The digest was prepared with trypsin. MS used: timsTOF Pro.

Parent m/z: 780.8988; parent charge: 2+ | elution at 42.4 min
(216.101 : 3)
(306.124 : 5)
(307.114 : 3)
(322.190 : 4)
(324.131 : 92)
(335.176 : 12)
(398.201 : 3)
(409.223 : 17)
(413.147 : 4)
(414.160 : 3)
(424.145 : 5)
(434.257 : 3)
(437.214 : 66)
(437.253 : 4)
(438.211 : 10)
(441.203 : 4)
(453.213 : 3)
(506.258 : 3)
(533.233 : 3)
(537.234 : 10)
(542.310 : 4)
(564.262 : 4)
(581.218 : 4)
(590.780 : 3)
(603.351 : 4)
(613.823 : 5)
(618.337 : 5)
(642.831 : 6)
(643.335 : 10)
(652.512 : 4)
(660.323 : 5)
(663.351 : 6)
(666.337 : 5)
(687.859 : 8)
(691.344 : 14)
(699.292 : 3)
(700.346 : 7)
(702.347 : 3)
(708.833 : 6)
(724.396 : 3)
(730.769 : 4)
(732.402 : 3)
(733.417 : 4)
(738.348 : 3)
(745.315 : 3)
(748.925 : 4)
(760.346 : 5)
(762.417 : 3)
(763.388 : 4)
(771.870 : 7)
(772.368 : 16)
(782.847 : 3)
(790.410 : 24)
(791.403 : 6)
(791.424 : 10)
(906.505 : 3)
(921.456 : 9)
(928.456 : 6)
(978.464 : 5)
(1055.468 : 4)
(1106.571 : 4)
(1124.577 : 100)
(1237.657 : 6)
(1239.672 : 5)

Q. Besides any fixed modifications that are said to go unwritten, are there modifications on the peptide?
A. No, there is none to report.

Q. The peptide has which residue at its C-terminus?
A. The residue is lysine (K).

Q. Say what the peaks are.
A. y3 +MGK = 335.176; y6 +EHV = 700.346; y8 +VE = 928.456; y10 +PV = 1124.577; y11 +I = 1237.657; y12^2+ +H = 687.859; b3 +DAH = 324.131; b4 +I = 437.214; b7 +PVV = 732.402; y10-H2O = 1106.571; b3-H2O = 306.124; a4 = 409.223; AHI internal = 322.190; PVVEEH internal = 691.344

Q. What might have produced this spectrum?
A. {"DAHIPVVEEHVMGK": "confident"}